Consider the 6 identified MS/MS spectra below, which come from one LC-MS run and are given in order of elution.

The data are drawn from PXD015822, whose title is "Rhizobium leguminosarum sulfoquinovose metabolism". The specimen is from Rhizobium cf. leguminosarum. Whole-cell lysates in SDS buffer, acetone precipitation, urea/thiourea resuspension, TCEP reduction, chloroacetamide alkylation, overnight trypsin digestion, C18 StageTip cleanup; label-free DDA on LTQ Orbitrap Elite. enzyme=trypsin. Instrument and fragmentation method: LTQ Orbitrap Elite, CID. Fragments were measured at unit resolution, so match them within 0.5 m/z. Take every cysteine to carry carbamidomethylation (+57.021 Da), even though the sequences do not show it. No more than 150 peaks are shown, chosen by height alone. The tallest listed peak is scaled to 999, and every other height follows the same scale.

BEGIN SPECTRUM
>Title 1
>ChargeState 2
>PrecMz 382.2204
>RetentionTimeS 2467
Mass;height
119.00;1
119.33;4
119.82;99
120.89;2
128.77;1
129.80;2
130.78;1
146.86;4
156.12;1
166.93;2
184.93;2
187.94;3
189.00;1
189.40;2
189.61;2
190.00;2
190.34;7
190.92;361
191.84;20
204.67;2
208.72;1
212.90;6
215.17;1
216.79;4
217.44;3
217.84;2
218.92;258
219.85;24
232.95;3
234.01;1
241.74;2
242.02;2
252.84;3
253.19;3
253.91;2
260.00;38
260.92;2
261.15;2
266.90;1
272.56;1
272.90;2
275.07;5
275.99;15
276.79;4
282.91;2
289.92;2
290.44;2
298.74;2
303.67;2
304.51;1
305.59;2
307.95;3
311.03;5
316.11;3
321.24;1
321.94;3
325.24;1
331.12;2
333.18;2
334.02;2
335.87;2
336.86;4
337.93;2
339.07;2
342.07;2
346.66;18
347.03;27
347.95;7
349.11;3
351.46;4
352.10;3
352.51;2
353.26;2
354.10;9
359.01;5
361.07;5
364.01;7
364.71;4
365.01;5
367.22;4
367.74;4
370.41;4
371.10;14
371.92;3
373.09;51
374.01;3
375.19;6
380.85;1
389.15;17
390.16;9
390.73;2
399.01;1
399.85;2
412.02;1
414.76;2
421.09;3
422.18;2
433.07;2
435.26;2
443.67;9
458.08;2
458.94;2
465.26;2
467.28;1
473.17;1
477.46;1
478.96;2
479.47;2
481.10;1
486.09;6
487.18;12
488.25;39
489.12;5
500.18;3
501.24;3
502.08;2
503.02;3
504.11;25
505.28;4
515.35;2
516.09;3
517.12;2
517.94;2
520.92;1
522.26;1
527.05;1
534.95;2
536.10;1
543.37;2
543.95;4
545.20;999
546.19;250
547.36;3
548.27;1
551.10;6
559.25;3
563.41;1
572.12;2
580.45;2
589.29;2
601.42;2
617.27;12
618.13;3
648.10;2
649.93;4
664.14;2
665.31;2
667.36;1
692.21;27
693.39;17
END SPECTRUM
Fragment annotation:
ion	m/z
immonium F	119.82
a2	190.92
b2	218.92
y2	260.00
precursor-18^2	373.09
y4	488.25
y4 13C	489.12
b5	504.11
b5 13C	505.28
y5	545.20
y5 13C	546.19
y6	692.21
Call: AFGVELK
Confidence: 0.99
Alternatives: n/a

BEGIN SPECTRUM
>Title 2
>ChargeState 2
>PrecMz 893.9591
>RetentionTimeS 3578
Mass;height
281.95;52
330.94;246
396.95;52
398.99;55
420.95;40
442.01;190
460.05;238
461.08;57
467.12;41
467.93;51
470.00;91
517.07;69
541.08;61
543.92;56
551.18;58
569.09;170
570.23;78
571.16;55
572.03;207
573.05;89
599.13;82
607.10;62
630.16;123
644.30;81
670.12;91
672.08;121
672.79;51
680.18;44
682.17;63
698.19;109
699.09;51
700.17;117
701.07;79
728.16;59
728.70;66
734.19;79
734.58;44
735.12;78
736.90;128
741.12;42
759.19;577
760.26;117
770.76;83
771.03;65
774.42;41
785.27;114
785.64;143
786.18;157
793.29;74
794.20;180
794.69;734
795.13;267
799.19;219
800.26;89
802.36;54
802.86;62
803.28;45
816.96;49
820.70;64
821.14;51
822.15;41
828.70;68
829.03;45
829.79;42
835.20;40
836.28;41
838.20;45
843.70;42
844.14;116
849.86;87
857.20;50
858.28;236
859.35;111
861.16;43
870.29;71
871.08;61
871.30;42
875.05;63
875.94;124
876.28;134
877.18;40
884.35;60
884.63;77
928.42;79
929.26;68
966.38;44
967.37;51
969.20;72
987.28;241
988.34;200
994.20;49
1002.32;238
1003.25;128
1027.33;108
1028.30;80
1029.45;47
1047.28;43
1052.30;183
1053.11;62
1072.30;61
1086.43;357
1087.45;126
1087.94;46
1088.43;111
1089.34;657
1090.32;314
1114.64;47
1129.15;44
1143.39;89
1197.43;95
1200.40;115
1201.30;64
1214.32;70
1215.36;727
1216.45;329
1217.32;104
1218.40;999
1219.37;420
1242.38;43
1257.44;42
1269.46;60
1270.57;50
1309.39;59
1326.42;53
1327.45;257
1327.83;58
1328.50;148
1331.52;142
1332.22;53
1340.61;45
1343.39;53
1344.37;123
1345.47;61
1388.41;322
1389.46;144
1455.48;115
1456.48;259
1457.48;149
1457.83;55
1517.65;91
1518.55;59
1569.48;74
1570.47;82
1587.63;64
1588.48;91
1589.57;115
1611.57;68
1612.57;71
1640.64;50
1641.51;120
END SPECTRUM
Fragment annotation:
ion	m/z
y3	330.94
b4	398.99
y4	460.05
y4 13C	461.08
a6	541.08
b6-18	551.18
b6	569.09
b6 13C	570.23
y6	644.30
a7	670.12
b7-18	680.18
b7	698.19
b7 13C	699.09
y7	759.19
y7 13C	760.26
b8	785.27
y15^2	794.69
y16^2	844.14
y8-18	870.29
y9	1002.32
y9 13C	1003.25
y10-17	1072.30
y10	1089.34
y10 13C	1090.32
b11	1143.39
y11-18	1200.40
b12	1214.32
y11	1218.40
y11 13C	1219.37
b13-18	1309.39
b13	1327.45
y12	1331.52
y13	1388.41
y13 13C	1389.46
b14	1456.48
b14 13C	1457.48
y14	1517.65
y14 13C	1518.55
b15	1569.48
y15	1588.48
b16	1640.64
Call: VVAEGIESNEDAIELAK
Confidence: 0.99
Alternatives: n/a

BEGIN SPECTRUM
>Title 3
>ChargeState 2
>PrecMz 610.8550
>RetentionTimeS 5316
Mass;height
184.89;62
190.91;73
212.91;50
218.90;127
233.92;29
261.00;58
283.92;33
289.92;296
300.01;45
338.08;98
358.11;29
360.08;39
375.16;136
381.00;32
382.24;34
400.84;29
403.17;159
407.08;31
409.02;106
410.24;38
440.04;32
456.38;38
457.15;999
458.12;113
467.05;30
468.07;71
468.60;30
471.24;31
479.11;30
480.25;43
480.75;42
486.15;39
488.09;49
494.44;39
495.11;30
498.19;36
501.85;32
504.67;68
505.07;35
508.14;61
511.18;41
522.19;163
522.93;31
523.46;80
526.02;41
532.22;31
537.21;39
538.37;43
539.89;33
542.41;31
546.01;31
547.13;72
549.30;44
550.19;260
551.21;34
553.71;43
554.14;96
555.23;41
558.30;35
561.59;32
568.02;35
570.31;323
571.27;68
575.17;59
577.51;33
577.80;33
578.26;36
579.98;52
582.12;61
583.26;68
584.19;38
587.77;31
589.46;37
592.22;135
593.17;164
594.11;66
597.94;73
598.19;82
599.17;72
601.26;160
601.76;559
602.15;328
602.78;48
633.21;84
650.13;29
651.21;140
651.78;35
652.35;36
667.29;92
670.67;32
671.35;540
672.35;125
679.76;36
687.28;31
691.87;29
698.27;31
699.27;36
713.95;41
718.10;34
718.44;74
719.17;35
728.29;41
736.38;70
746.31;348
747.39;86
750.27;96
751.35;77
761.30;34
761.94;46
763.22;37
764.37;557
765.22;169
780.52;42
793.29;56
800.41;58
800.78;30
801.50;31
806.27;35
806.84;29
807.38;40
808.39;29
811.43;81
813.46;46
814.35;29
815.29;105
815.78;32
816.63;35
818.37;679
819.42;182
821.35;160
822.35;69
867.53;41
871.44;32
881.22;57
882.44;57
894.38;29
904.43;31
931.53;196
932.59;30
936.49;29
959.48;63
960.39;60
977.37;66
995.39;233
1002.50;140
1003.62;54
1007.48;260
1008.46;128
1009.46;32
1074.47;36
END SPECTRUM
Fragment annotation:
ion	m/z
b2	218.90
y2	261.00
b3	289.92
y3	360.08
a4	375.16
b4	403.17
y4	457.15
y4 13C	458.12
a5	522.19
b5-18	532.22
b5	550.19
b5 13C	551.21
y5	570.31
y5 13C	571.27
precursor-18^2	601.76
b6-18	633.21
b6	651.21
y6	671.35
y6 13C	672.35
b7-18	746.31
b7-18 13C	747.39
b7	764.37
b7 13C	765.22
y7-18	800.41
y7	818.37
y7 13C	819.42
y8	931.53
y8 13C	932.59
y9	1002.50
y9 13C	1003.62
b10	1074.47
Call: AFALFTLPVNK
Confidence: 0.99
Alternatives: n/a

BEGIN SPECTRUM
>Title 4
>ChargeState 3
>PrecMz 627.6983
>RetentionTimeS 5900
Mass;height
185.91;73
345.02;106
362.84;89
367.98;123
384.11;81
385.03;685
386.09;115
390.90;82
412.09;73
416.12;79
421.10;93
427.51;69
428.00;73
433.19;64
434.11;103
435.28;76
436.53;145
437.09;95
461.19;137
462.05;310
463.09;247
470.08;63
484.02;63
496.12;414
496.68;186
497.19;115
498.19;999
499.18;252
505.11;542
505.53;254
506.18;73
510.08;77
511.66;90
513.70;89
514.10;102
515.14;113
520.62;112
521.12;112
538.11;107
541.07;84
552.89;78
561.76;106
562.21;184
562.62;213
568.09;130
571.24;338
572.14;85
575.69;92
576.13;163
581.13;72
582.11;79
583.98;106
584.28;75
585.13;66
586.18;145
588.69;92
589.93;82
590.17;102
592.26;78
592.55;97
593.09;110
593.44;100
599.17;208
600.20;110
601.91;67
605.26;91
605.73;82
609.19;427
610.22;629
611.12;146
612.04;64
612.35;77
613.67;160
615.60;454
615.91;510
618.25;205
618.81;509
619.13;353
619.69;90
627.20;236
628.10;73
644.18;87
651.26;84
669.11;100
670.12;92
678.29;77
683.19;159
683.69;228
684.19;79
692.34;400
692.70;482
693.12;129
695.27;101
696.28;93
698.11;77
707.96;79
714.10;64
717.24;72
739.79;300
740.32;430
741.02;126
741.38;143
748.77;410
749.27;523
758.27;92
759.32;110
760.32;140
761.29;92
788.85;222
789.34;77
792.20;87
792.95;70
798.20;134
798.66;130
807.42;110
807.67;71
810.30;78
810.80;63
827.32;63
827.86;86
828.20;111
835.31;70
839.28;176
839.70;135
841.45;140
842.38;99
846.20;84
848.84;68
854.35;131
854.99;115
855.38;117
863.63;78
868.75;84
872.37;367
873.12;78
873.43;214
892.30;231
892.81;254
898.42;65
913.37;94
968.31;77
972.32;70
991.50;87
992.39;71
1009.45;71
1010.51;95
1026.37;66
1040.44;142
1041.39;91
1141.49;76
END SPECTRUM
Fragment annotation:
ion	m/z
b2	185.91
b4	384.11
y3	385.03
y3 13C	386.09
b8^2	436.53
y4	498.19
y4 13C	499.18
y9^2	505.11
b5-17	514.10
b10^2	520.62
y10^2	561.76
b11^2	571.24
y5-17 or y11-18^2	610.22
y11^2	619.13
b6	644.18
b13^2	692.70
y6	740.32
b14^2	748.77
b7	759.32
y7	841.45
b8-18 or b16^2	854.35
b8	872.37
y9	1009.45
b10	1040.44
b10 13C	1041.39
b11	1141.49
Call: GKTPFLDLPATLELPLR
Confidence: 0.99
Alternatives: n/a

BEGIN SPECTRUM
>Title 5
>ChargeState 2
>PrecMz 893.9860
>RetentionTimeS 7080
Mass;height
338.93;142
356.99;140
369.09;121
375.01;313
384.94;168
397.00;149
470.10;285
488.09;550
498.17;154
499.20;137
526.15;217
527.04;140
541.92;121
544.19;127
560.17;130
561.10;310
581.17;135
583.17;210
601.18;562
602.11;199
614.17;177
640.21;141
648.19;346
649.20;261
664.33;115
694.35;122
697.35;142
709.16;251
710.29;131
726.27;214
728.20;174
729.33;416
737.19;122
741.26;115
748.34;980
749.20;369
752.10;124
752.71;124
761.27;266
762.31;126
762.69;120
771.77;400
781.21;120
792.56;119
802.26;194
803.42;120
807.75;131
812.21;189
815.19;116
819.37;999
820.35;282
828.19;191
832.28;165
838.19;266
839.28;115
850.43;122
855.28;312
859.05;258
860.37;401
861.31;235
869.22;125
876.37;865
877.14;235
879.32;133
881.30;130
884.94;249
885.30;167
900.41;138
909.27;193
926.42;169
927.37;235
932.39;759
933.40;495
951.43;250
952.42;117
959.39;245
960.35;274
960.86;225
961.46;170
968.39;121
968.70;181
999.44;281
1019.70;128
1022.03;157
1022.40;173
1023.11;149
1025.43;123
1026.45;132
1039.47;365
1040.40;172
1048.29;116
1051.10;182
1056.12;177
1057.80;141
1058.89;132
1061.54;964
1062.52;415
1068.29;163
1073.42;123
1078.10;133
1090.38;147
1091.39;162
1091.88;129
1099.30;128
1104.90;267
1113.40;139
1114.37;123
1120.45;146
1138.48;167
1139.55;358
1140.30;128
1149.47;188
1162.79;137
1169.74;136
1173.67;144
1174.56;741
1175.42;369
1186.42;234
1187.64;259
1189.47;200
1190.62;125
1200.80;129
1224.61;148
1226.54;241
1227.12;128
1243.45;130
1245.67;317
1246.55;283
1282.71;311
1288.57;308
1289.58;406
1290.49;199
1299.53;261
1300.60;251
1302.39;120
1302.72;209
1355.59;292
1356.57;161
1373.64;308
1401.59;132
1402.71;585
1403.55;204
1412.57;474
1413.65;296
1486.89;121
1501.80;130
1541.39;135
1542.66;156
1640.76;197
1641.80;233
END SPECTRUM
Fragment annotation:
ion	m/z
y3	375.01
b4-17	397.00
y4	488.09
y5	601.18
y5 13C	602.11
b7-17	709.16
b7-17 13C	710.29
b7	726.27
y6	748.34
y6 13C	749.20
y7	819.37
y7 13C	820.35
b8	855.28
precursor-18^2	884.94
y8	932.39
y8 13C	933.40
b9	968.39
b10-17	1022.40
b10	1039.47
b10 13C	1040.40
y9	1061.54
y9 13C	1062.52
y10	1174.56
y10 13C	1175.42
b11	1186.42
y11	1245.67
y11 13C	1246.55
b12	1299.53
b12 13C	1300.60
y12	1373.64
b13	1412.57
b13 13C	1413.65
Call: LNADQALELAFLLAER
Confidence: 0.99
Alternatives: n/a

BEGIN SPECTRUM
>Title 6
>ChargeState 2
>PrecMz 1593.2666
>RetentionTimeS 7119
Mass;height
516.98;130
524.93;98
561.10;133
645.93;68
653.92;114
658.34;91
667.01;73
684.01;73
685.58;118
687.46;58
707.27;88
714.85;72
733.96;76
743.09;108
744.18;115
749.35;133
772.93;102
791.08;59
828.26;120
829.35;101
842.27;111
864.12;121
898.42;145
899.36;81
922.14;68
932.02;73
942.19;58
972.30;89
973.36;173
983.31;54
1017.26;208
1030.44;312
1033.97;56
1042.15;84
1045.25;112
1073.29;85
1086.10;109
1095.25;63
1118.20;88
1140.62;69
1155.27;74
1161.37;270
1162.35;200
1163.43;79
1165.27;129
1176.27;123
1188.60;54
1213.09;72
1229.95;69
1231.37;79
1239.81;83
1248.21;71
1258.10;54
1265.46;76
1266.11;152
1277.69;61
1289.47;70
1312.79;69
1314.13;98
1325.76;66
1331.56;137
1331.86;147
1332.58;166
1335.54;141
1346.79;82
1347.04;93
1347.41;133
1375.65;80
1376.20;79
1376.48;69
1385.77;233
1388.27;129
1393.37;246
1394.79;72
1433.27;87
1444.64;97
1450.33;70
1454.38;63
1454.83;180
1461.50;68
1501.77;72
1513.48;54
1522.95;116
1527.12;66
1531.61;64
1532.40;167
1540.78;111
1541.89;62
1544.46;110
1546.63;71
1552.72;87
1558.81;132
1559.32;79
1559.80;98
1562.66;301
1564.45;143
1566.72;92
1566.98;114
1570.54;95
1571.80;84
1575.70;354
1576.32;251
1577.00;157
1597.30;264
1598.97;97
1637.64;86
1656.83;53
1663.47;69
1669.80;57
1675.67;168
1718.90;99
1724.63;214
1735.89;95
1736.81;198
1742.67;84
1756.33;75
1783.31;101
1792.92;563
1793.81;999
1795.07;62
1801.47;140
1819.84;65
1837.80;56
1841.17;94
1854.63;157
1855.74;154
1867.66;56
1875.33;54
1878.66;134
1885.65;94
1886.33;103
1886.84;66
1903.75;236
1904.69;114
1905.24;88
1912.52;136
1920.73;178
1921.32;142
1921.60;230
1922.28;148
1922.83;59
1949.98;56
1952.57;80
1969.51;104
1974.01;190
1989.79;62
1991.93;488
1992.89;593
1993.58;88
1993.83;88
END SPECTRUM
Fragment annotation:
ion	m/z
y5	516.98
b6-18	645.93
y7	743.09
y8	842.27
y10	1030.44
b10	1095.25
y11	1161.37
y11 13C	1162.35
b11-18	1176.27
b12-17	1248.21
b12	1265.46
y13	1331.56
b13	1393.37
b14-17	1433.27
y14	1444.64
b14	1450.33
y15	1531.61
b15	1597.30
y17	1735.89
y18	1792.92
b18	1854.63
b18 13C	1855.74
y19-17	1903.75
y19-17 13C	1904.69
y19	1920.73
y20	1991.93
y20 13C	1992.89
Call: NYDGDVQSDTVAQGFGSLGLMTSVLLTPDGK
Confidence: 0.90
Alternatives: n/a